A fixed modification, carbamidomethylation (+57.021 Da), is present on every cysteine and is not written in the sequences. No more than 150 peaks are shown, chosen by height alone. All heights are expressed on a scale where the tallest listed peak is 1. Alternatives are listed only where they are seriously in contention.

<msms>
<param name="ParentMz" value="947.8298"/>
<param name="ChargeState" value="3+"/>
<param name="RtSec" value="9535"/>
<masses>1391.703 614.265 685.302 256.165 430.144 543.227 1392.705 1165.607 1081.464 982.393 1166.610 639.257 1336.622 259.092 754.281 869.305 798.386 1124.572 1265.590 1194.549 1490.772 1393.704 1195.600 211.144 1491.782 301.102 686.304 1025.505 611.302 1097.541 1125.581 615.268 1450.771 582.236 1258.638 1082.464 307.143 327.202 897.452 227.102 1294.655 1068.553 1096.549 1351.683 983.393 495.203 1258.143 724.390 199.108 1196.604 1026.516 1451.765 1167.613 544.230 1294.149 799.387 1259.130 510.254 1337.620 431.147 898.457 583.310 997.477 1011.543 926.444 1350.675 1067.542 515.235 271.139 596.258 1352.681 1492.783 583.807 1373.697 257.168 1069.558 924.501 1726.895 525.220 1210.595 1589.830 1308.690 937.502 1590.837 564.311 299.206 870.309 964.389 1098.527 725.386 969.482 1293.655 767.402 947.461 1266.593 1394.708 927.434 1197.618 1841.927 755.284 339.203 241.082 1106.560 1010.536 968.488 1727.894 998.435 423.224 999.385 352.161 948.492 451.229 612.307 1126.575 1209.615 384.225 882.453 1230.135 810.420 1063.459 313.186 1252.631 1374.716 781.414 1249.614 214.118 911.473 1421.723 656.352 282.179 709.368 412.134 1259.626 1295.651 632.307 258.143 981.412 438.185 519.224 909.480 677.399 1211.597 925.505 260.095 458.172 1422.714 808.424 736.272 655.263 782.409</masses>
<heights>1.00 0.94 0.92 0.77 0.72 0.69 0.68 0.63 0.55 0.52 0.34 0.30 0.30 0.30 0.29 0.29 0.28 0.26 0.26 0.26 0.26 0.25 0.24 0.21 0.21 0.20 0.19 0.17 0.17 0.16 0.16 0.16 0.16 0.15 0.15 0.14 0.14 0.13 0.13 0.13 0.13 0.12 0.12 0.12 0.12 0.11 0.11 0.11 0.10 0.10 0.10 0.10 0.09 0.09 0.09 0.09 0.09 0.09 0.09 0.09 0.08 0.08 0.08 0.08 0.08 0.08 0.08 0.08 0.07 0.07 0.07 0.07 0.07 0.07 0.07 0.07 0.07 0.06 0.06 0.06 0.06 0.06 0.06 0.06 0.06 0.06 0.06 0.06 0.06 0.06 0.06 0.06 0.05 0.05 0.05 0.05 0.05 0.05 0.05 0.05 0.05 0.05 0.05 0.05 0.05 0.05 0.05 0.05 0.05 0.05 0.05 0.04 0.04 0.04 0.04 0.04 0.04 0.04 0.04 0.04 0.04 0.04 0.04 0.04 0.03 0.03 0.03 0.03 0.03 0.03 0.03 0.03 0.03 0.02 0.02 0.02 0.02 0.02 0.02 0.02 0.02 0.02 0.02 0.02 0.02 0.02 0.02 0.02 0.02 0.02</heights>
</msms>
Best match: AALAGGTTMIIDHVVPEPGSSLLTSFEK
Estimated probability: 0.99
Molecular formula: C126H205N31O41S
Theoretical neutral mass: 2840.4630 Da
Error: +1.6 ppm
Backbone bonds with an ion: 16 of 27
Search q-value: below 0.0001
Measured neutral mass: 2840.468 Da
Stretches of unproven order: A1-L3, G6-I11, P16-E17, S21-L22, F26-K28
Peak labels:
y13	1391.703
b3	256.165
y13 isotope	1392.705
y11	1165.607
y11 isotope	1166.610
y14	1490.772
y13 2nd isotope	1393.704
y14 isotope	1491.782
y5	611.302
b15	1450.771
y24++ isotope	1258.638
b4	327.202
y25++ 2nd isotope	1294.655
y10	1068.553
y24++	1258.143
y6	724.390
b15 isotope	1451.765
y11 2nd isotope	1167.613
y25++ isotope	1294.149
y24++ 2nd isotope	1259.130
y4	510.254
y11++	583.310
y9	1011.543
y14 2nd isotope	1492.783
y11++ isotope	583.807
y13-H2O	1373.697
b3 isotope	257.168
y10 isotope	1069.558
y8	924.501
y16	1726.895
y15	1589.830
y15 isotope	1590.837
a4	299.206
y25++	1293.655
y13 3rd isotope	1394.708
y17	1841.927
y16 isotope	1727.894
y3	423.224
int. DHV	352.161
int. DHVV	451.229
y5 isotope	612.307
b5	384.225
int. ALAG	313.186
b13	1252.631
y24-NH3++	1249.614
y24++ 3rd isotope	1259.626
y2-H2O	258.143
y8 isotope	925.505

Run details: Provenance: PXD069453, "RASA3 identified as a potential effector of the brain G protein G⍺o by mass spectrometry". Taxon: Mus musculus. Sample conditions: material: whole brain lysate immunoprecipitate; treatment: anti-Gαo IP, GDP; dose: 100 µM nucleotide; extract: gel plug in-gel tryptic digest. The protease used was trypsin. MS2 spectra: HCD, acquired on Q Exactive Plus.